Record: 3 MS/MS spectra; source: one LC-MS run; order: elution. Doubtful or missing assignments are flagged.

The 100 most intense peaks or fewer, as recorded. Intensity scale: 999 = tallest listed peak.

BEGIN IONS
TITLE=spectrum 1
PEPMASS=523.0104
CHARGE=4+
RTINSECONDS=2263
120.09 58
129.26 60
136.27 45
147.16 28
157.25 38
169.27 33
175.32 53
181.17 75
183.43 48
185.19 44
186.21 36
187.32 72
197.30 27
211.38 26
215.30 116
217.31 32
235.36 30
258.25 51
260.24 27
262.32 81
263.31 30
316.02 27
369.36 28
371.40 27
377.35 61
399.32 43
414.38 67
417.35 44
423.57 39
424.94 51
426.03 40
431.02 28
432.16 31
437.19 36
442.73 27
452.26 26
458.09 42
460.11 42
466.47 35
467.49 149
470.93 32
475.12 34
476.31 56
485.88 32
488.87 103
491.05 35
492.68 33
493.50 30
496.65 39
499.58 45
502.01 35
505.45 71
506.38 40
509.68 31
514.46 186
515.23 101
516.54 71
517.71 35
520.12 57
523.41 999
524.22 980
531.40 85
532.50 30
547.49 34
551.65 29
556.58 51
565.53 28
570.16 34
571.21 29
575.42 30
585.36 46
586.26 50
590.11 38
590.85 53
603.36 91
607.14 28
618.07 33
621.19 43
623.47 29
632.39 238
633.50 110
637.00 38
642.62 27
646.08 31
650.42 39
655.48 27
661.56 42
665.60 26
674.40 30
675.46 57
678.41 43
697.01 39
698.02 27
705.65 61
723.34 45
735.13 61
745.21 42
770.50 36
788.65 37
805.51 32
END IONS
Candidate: QEQEDLELAIALSKADM(+15.99)PA with an M+1 precursor
Confidence in the match: 35%
Other candidates: something unlisted - 65%
Observed mass: 2088.012 Da (M+1 peak)
Marked peaks: 187.32 (y2); 516.54 (y10++); 520.12 (y5); 585.36 (b10++)

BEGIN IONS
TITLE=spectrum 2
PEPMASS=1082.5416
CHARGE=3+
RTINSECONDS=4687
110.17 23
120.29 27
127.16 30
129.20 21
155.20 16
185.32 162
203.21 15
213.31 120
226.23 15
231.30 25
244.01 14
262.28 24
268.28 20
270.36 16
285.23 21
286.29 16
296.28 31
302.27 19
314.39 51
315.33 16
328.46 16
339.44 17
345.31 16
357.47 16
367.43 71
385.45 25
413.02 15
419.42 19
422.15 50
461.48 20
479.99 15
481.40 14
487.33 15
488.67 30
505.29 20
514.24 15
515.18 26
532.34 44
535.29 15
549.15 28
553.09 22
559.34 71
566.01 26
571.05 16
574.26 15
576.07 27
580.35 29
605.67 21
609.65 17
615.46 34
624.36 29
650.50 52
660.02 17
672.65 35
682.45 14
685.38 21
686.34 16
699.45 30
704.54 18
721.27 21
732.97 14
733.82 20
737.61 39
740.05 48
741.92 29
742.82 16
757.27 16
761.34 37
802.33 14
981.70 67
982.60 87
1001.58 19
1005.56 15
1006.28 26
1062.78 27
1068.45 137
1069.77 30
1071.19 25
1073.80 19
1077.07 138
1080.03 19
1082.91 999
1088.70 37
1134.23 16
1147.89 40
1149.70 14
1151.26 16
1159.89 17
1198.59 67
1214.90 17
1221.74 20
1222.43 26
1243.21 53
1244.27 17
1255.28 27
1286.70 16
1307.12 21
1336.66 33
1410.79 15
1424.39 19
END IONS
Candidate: VITAFNDGLNHLDSLK(+43.01)GTFASLSELHC(+57.02)DK
Confidence in the match: 80%
Other candidates: something unlisted - 20%
Observed mass: 3244.603 Da
Marked peaks: 185.32 (a2); 213.31 (b2); 559.34 (y4); 367.43 (b4-H2O); 1243.21 (y22++); 314.39 (b3); 422.15 (y3); 532.34 (b5); 1088.70 (y9); 761.34 (b7); 296.28 (b3-H2O); 120.29 (Imm-F); 385.45 (b4); 262.28 (y2); 110.17 (Imm-H); 129.20 (y1-H2O); 1001.58 (y8); 1080.03 (b20++); 1410.79 (b13)

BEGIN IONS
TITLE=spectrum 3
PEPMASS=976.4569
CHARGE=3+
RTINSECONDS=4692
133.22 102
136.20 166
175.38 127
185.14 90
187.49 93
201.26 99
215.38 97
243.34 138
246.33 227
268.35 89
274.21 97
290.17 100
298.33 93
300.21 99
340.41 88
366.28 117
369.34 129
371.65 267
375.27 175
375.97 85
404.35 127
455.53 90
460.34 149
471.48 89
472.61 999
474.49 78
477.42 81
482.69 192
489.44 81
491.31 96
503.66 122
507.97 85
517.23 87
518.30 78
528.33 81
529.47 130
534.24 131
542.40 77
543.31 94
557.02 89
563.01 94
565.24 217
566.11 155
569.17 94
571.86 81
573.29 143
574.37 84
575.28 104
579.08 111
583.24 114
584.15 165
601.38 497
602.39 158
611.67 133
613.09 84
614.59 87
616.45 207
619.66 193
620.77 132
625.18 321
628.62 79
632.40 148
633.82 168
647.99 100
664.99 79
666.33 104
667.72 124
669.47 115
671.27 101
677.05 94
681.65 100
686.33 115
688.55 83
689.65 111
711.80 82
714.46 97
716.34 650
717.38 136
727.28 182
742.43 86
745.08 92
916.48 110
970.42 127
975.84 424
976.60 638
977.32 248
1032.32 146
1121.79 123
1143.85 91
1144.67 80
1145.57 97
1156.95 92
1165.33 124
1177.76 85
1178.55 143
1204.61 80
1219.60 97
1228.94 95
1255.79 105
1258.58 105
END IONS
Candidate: YPNKYESVIATLC(+57.02)EN(+0.98)LDSLDEPEAR
Confidence in the match: 35%
Other candidates: YPNKYESVIATLC(+57.02)ENLDSLDEPEAR with an M+1 precursor - 25%; something unlisted - 40%
Observed mass: 2926.349 Da
Marked peaks under the best match: 716.34 (y6); 601.38 (y5); 246.33 (y2); 375.27 (y3 or b3); 136.20 (Imm-Y); 602.39 (y5 iso1); 717.38 (y6 iso1); 916.48 (y8); 666.33 (b5); 491.31 (b8++); 1228.94 (b21++); 1144.67 (y10)

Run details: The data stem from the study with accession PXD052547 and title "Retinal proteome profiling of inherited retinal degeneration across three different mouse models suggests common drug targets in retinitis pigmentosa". Origin (species): Mus musculus. Sample conditions: material: retina; genotype: RhoP23H/WT heterozygous; health: retinitis pigmentosa model (autosomal dominant). Proteins were proteolysed with trypsin. Instrument = Orbitrap Fusion Lumos; fragmentation = HCD. Expect fragment mass errors of up to 0.5 m/z.